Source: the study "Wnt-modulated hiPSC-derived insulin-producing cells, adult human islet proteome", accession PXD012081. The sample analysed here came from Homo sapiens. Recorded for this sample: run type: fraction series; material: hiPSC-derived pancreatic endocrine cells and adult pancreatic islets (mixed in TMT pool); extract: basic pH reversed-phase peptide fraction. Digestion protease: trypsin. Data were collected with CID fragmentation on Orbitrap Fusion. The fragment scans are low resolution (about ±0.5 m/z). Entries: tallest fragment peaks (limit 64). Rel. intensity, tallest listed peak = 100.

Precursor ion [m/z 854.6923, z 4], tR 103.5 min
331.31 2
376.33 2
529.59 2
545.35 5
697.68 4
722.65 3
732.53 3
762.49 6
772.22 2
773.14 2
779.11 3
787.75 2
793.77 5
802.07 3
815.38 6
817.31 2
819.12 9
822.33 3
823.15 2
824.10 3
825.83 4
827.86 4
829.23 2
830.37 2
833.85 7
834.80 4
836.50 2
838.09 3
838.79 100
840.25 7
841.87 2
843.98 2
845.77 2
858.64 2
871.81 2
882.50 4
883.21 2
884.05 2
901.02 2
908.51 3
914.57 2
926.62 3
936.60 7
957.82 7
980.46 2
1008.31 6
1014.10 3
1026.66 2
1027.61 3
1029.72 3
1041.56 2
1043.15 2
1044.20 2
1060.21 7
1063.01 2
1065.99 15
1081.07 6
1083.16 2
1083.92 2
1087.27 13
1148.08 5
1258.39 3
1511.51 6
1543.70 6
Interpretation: [+229.1629]-VTDYAEEK[+229.1629]EIQSSNLETAM[+15.9949]SVIGDRR (prob. 99%)
PTMs: a TMT 6/10/11-plex tag on the N-terminus, a TMT 6/10/11-plex tag on K8 and oxidation on M19
Chemical formula: C138[13C]8H241N37[15N]2O52S
Explained intensity: 9%
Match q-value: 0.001
Taxon: Homo sapiens
Measured neutral mass: 3414.740 Da
Residues whose order the peaks leave open: V1-D3, Y4-E6, E7-I10, S13-E16, T17-D24
Peak annotations: 331.31 y2 | 545.35 b3 | 819.12 b10²⁺ | 883.21 b11²⁺ | 908.51 b6 | 926.62 b12²⁺ | 1148.08 b16²⁺